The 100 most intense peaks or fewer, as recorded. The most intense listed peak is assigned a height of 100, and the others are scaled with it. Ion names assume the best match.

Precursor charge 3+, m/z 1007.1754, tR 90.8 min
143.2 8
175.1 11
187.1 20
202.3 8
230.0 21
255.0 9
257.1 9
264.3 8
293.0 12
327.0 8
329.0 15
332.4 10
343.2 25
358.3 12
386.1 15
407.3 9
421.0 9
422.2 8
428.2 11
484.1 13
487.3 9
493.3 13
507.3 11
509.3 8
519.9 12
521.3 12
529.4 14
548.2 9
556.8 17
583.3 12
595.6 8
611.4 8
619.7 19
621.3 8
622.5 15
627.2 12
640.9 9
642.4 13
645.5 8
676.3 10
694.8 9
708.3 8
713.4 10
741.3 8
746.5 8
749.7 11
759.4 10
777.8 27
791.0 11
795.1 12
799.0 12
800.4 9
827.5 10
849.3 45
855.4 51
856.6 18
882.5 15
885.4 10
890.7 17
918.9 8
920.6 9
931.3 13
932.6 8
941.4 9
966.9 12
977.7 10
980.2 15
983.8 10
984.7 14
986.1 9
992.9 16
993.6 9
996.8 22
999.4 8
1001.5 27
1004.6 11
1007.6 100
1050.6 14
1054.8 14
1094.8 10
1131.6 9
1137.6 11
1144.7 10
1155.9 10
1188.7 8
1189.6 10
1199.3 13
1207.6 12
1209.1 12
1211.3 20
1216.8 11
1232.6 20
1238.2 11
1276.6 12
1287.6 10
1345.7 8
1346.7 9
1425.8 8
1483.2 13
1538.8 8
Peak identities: [(175.1, "y1"), (230.0, "b1"), (329.0, "b2"), (428.2, "y9^2"), (529.4, "y5"), (619.7, "y18^3"), (621.3, "b4"), (713.4, "y14^2"), (855.4, "y9"), (856.6, "y9 M+1"), (996.8, "y19^2"), (1001.5, "precursor-18^3"), (1054.8, "y20^2"), (1131.6, "b18^2"), (1188.7, "b20^2"), (1425.8, "y14")]
Candidates, best first: {"[Carbamyl]-WVYEQYDHFILGNTVQKPGGDAAIVR": "very likely, 90%"}
Modified residues: carbamylation on the N-terminus
Elemental formula: C138H203N37O40
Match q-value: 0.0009
Protein's organism: Methylorubrum extorquens
Precursor neutral mass: 3018.504 Da
Order not fixed by the main ion series: Y3-E4, Q5-Y6, F9-G12, N13-K17, A22-V25

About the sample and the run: Species sampled: Methylorubrum extorquens PA1. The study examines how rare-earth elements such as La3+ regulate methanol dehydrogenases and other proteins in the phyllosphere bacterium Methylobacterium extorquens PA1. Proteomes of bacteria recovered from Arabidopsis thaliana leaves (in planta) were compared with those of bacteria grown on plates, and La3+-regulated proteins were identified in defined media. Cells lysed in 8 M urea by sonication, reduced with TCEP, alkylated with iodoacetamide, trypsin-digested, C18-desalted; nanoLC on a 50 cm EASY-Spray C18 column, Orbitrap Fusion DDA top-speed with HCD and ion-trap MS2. Recorded for this sample: strain: PA1; material: bacterial cells. Proteolysis: trypsin. The fragmentation method was HCD, and the measurements were made on Orbitrap Fusion. The fragment scans are low resolution (about ±0.5 m/z).